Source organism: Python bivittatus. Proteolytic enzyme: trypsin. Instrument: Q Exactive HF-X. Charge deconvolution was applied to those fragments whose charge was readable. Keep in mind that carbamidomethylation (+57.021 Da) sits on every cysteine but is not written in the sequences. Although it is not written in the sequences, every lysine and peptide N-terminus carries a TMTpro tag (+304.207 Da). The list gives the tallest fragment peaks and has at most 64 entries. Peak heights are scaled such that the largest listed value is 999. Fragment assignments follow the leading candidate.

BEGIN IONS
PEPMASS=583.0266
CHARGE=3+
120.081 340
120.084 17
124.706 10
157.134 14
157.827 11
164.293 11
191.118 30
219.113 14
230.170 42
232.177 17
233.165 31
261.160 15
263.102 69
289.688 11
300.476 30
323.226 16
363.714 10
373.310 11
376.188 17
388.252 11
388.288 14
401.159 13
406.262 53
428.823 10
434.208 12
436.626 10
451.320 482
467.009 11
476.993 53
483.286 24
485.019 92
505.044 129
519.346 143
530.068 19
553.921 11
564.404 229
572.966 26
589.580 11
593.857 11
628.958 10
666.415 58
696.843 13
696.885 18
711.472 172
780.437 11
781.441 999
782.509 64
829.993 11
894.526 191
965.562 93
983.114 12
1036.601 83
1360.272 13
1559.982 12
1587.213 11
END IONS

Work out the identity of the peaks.
451.32 y1 | 564.40 y2 | 711.47 y3 | 782.51 y4 | 406.26 b1 | 519.35 b2 | 666.42 b3 | 781.44 b4 | 894.53 b5 | 965.56 b6 | 1036.60 b7 | 191.12 int AF-CO | 219.11 int AF | 233.17 int LF-CO | 261.16 int LF | 263.10 int FD | 376.19 int LFD | 120.08 immonium F

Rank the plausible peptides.
#1 TLFDLAAFLK, 99%

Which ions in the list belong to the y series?
y1, y2, y3 and y4.